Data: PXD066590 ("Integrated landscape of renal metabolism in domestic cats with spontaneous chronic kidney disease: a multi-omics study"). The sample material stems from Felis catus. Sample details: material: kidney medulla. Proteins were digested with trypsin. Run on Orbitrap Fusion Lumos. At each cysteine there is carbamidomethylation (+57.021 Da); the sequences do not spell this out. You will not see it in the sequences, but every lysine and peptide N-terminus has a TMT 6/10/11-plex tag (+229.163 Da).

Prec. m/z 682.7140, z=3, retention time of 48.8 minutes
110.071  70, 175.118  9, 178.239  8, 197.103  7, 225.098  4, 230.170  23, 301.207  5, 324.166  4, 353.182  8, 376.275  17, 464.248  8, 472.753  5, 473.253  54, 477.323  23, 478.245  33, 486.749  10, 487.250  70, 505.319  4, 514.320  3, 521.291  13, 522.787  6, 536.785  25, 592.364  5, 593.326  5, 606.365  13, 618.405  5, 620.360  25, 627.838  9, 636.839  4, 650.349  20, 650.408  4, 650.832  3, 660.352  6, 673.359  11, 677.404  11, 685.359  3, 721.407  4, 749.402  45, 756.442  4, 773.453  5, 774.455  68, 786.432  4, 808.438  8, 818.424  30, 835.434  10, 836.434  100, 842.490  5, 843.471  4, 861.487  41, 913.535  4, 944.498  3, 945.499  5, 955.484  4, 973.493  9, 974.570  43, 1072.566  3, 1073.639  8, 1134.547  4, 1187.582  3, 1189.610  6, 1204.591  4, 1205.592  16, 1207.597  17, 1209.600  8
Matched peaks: 376.28 is y1 +K; 477.32 is y2 +T; 606.37 is y3 +E; 677.40 is y4 +A; 774.46 is y5 +P; 861.49 is y6 +S; 974.57 is y7 +L; 1073.64 is y8 +V; 301.21 is b1 +A; 521.29 is b3 +YG; 620.36 is b4 +V; 749.40 is b5 +E; 836.43 is b6 +S; 973.49 is b7 +H; 487.25 is b7(2+); 1072.57 is b8 +V; 536.79 is b8(2+); 593.33 is b9(2+) +L; 636.84 is b10(2+) +S; 756.44 is y5-H2O; 843.47 is y6-H2O; 818.42 is b6-H2O; 955.48 is b7-H2O; 478.25 is b7-H2O(2+); 627.84 is b10-H2O(2+); 592.36 is a4; 721.41 is a5; 808.44 is a6; 945.50 is a7; 197.10 is internal-SH-CO; 225.10 is internal-SH; 324.17 is internal-SHV; 110.07 is imm(H); 230.17 is intact tag
ID: AYGVESHVLSPAETK
Probability: 0.99
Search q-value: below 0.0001
Species: Felis catus
Order taken from the database: Y2-G3